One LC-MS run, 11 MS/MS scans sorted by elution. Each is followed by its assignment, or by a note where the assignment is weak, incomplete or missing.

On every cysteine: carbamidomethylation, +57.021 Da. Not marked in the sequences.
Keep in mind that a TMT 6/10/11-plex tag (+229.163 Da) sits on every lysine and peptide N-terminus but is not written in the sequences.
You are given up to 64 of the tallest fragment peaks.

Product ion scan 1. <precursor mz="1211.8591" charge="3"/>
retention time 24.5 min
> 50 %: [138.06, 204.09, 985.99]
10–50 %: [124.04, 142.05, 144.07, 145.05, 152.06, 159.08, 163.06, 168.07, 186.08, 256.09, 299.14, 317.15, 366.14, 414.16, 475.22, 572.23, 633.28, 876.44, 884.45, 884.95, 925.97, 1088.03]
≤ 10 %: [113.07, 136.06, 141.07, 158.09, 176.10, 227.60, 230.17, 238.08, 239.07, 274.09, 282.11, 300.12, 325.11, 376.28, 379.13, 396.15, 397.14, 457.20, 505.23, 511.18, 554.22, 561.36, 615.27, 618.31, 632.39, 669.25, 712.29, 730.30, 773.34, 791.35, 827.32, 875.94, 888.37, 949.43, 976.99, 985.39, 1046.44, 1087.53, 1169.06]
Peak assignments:
mz,ion
376.28,y1 +K
561.36,y3 +GQ
632.39,y4 +A
505.23,b2 +CD
618.31,b3 +I
138.06,oxonium HexNAc fragment
144.07,oxonium HexNAc fragment
168.07,oxonium HexNAc-2H2O
186.08,oxonium HexNAc-H2O
204.09,oxonium HexNAc
366.14,oxonium HexHexNAc
884.45,Y0(2+)
985.99,Y1(2+)
1087.53,Y2(2+)
230.17,tag ion
884.95,Y0(2+) isotope
1088.03,Y2(2+) isotope
Peptide call: CDISNSTEAGQK with an N-glycan of about 1865 Da, composition not settled, taking the precursor as the M+1 isotope peak
Conf.: 0.90
Observed mass: 3632.555 Da

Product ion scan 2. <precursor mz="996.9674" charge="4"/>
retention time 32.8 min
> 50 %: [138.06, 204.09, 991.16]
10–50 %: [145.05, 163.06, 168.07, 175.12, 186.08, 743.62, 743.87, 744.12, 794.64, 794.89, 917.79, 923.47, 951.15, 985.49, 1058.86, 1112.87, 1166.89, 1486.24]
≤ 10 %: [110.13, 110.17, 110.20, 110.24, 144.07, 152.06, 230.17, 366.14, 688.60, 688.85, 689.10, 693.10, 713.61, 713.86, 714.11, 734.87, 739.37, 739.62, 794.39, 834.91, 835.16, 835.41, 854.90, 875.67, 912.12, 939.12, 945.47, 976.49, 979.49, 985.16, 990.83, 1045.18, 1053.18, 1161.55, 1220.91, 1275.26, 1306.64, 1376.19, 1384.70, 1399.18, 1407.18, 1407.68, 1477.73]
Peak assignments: none made
Peptide call: none found
Observed mass: 3983.840 Da

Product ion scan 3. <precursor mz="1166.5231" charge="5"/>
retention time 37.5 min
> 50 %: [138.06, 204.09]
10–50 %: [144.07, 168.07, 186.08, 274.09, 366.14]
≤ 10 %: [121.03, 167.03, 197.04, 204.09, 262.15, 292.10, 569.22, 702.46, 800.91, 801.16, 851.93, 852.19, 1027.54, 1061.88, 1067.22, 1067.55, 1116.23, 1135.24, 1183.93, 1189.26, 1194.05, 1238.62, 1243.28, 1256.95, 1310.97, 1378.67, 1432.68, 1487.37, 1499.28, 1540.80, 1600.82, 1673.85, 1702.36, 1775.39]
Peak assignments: none made
Peptide call: unknown
Observed mass: 5827.579 Da

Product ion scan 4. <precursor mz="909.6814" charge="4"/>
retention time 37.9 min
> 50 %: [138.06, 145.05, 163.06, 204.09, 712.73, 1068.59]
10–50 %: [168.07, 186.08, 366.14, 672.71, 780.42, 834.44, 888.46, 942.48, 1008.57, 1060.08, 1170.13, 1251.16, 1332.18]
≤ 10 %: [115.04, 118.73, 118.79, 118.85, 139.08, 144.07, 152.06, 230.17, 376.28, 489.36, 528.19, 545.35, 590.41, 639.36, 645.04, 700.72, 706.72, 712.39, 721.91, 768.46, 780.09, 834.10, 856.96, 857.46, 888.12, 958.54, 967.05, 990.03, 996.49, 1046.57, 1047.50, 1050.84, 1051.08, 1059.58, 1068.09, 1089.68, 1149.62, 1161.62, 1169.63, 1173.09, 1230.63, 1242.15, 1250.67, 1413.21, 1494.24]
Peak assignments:
mz,ion
376.28,y1 +K
489.36,y2 +L
590.41,y3 +T
1089.68,y7
545.35,y7(2+)
721.91,y10(2+) +HTD
138.06,oxonium HexNAc fragment
144.07,oxonium HexNAc fragment
168.07,oxonium HexNAc-2H2O
186.08,oxonium HexNAc-H2O
204.09,oxonium HexNAc
366.14,oxonium HexHexNAc
528.19,oxonium Hex2HexNAc
645.04,Y0(3+)
712.73,Y1(3+)
780.42,Y2(3+)
834.44,Y3(3+)
888.46,Y4(3+)
942.48,Y5(3+)
967.05,Y0(2+)
1068.59,Y1(2+)
1170.13,Y2(2+)
1251.16,Y3(2+)
1332.18,Y4(2+)
1413.21,Y5(2+)
230.17,tag ion
Peptide call: FNHTDRTLETLK with an N-glycan of about 1703 Da, composition not settled
Conf.: 0.90
Observed mass: 3634.696 Da

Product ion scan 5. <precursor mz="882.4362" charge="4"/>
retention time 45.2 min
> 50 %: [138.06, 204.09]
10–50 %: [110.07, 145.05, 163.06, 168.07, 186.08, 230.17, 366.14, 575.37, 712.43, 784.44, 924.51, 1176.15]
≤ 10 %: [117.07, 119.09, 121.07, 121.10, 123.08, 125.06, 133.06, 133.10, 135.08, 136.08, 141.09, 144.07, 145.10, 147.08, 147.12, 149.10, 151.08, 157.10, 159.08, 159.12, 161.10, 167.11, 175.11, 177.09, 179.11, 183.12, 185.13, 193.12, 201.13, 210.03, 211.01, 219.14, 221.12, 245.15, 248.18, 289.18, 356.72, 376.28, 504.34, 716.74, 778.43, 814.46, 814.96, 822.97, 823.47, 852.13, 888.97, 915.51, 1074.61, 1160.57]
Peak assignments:
mz,ion
376.28,y1 +K
504.34,y2 +Q
575.37,y3 +A
712.43,y4 +H
356.72,y4(2+)
138.06,oxonium HexNAc fragment
144.07,oxonium HexNAc fragment
168.07,oxonium HexNAc-2H2O
186.08,oxonium HexNAc-H2O
204.09,oxonium HexNAc
366.14,oxonium HexHexNAc
716.74,Y0(3+)
784.44,Y1(3+)
852.13,Y2(3+)
1074.61,Y0(2+)
1176.15,Y1(2+)
110.07,H immonium
136.08,Y immonium
230.17,tag ion
Peptide call: LENITTGTYTIHAQK, glycosylated (about 1379 Da of glycan, composition uncertain)
Conf.: 0.90
Observed mass: 3525.716 Da

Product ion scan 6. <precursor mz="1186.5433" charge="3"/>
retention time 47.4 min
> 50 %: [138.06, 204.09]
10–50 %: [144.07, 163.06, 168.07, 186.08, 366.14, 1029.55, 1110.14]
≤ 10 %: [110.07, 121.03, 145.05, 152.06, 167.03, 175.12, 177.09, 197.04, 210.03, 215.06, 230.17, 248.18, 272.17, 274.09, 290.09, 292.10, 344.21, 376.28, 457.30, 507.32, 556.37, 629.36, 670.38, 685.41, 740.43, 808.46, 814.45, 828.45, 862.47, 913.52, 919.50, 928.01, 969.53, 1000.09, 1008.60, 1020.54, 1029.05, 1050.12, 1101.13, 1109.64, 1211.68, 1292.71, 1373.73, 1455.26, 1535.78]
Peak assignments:
mz,ion
376.28,y1 +K
507.32,y2 +M
670.38,y3 +Y
828.45,y5 +GT
344.21,b1 +N
457.30,b2 +L
556.37,b3 +V
685.41,b4 +E
814.45,b5 +E
913.52,b6 +V
138.06,oxonium HexNAc fragment
144.07,oxonium HexNAc fragment
168.07,oxonium HexNAc-2H2O
186.08,oxonium HexNAc-H2O
204.09,oxonium HexNAc
366.14,oxonium HexHexNAc
928.01,Y0(2+)
1029.55,Y1(2+)
230.17,tag ion
Peptide call: NLVEEVNGTYMK with an N-glycan of about 1703 Da, composition not settled
Conf.: 0.90
Observed mass: 3556.608 Da

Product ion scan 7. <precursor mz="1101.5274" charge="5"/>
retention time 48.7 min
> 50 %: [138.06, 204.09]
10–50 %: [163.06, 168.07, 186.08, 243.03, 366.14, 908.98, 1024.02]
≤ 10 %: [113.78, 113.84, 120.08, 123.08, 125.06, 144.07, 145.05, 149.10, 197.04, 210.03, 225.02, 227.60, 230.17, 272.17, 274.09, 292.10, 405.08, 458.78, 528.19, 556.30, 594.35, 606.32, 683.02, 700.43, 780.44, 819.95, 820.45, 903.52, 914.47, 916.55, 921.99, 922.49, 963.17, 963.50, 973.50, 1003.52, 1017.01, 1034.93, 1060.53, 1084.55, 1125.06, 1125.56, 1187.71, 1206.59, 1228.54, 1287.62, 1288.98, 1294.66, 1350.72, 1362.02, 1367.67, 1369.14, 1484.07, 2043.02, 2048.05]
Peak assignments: none made
Peptide call: none found
Observed mass: 5502.601 Da

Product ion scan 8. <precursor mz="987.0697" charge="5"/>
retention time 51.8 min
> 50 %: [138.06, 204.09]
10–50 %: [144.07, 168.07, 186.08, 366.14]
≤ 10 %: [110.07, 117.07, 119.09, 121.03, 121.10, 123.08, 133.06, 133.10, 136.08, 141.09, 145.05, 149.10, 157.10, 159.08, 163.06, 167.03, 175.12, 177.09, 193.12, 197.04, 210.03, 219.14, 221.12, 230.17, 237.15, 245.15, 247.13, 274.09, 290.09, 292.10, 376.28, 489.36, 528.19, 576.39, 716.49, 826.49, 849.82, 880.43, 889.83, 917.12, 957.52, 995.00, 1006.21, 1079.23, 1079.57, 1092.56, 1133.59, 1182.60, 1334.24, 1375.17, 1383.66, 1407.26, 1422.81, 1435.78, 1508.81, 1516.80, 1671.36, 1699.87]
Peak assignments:
mz,ion
376.28,y1 +K
489.36,y2 +L
576.39,y3 +S
826.49,y5 +SY
1422.81,y11
138.06,oxonium HexNAc fragment
144.07,oxonium HexNAc fragment
168.07,oxonium HexNAc-2H2O
186.08,oxonium HexNAc-H2O
204.09,oxonium HexNAc
366.14,oxonium HexHexNAc
528.19,oxonium Hex2HexNAc
889.83,Y1(3+)
957.52,Y2(3+)
1006.21,Y2+Fuc(3+)
1334.24,Y1(2+)
1407.26,Y1+Fuc(2+)
1435.78,Y2(2+)
1508.81,Y2+Fuc(2+)
1516.80,Y3(2+)
136.08,Y immonium
230.17,tag ion
Peptide call: VGNVTARDPEGLTVSYSLK, glycosylated (about 2467 Da of glycan, composition uncertain)
Conf.: 0.90
Observed mass: 4930.312 Da

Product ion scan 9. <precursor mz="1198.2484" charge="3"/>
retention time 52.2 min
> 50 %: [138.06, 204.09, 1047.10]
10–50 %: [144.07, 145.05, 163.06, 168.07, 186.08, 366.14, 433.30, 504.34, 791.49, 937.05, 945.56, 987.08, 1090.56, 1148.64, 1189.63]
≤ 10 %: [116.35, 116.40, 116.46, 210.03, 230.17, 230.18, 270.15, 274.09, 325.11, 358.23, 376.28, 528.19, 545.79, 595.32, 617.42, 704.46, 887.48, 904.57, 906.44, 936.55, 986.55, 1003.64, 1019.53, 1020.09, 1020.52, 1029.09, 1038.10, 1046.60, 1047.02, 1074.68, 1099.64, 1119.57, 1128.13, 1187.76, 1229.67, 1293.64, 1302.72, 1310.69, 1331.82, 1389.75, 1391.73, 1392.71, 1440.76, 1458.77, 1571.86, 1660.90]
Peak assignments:
mz,ion
376.28,y1 +K
433.30,y2 +G
504.34,y3 +A
617.42,y4 +L
704.46,y5 +S
791.49,y6 +S
904.57,y7 +I
1003.64,y8 +V
1074.68,y9 +A
1187.76,y10 +I
1331.82,y12 +GS
358.23,b1 +Q
887.48,b7
986.55,b8 +V
1099.64,b9 +I
138.06,oxonium HexNAc fragment
144.07,oxonium HexNAc fragment
168.07,oxonium HexNAc-2H2O
186.08,oxonium HexNAc-H2O
204.09,oxonium HexNAc
366.14,oxonium HexHexNAc
528.19,oxonium Hex2HexNAc
945.56,Y0(2+)
1047.10,Y1(2+)
1148.64,Y2(2+)
1229.67,Y3(2+)
1310.69,Y4(2+)
1391.73,Y5(2+)
230.17,tag ion
Peptide call: QSNGSIAVISSLAGK, glycosylated (about 1703 Da of glycan, composition uncertain)
Conf.: 0.90
Observed mass: 3591.723 Da

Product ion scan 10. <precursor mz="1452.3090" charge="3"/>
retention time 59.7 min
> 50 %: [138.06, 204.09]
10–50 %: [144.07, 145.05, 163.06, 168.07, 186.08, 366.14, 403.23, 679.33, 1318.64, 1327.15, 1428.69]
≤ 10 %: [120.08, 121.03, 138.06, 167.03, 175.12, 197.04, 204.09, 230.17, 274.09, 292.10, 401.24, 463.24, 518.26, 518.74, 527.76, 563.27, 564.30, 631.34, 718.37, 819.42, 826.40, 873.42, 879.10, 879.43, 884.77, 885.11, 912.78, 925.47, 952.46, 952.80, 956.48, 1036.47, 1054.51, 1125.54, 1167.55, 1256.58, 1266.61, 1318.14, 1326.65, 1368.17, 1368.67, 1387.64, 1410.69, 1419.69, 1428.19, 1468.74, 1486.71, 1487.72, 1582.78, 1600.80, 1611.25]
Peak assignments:
mz,ion
175.12,y1 +R
403.23,y3 +VE
518.26,y4 +D
631.34,y5 +L
718.37,y6 +S
819.42,y7 +T
956.48,y8 +H
401.24,b2 +GN
564.30,b3 +Y
679.33,b4 +D
826.40,b5 +F
925.47,b6 +V
1054.51,b7 +E
1125.54,b8 +A
1256.58,b9 +M
1468.74,b11 +IV
1582.78,b12 +N
1167.55,y10-17
1266.61,y11-17
138.06,oxonium HexNAc fragment
144.07,oxonium HexNAc fragment
168.07,oxonium HexNAc-2H2O
186.08,oxonium HexNAc-H2O
204.09,oxonium HexNAc
366.14,oxonium HexHexNAc
884.77,Y0(3+)
952.46,Y1(3+)
1326.65,Y0(2+)
1428.19,Y1(2+)
120.08,F immonium
230.17,tag ion
952.80,Y1(3+) isotope
1327.15,Y0(2+) isotope
1428.69,Y1(2+) isotope
Peptide call: GNYDFVEAMIVNNHTSLDVER plus an N-glycan near 1703 Da; its composition is open
Conf.: 0.90
Observed mass: 4353.905 Da

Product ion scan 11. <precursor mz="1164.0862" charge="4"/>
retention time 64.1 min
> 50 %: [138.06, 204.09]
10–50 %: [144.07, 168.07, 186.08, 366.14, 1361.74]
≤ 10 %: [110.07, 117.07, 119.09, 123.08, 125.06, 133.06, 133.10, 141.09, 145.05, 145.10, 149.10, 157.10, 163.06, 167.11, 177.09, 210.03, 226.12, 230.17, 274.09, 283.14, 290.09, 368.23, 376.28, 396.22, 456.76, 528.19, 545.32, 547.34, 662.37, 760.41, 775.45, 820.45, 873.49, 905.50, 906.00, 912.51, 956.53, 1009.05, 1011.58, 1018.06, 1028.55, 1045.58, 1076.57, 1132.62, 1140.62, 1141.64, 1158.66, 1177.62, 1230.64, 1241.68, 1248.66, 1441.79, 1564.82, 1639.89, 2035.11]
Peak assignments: none made
Peptide call: none found
Observed mass: 4652.316 Da

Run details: Sampled organism(s): Mus musculus. This study builds a tissue-resolved N-glycoproteome and proteome atlas of adult male and female C57BL/6N mice across 19 tissues to find sex-linked glycosylation differences. For each tissue, digests from five male and five female mice plus a pooled reference were TMT11plex-labelled, then analysed as HILIC-enriched glycopeptide and unenriched peptide fractions. RIPA lysis, acetone precipitation, reduction/alkylation, trypsin digestion, TMT11plex labelling per tissue (5 male, 5 female, pooled reference), ZIC-HILIC glycopeptide enrichment; nanoLC on Aurora column, Orbitrap Exploris 240, positive DDA, stepped HCD for glycopeptides. Digestion protease: trypsin. Setup: Orbitrap Exploris 240, HCD.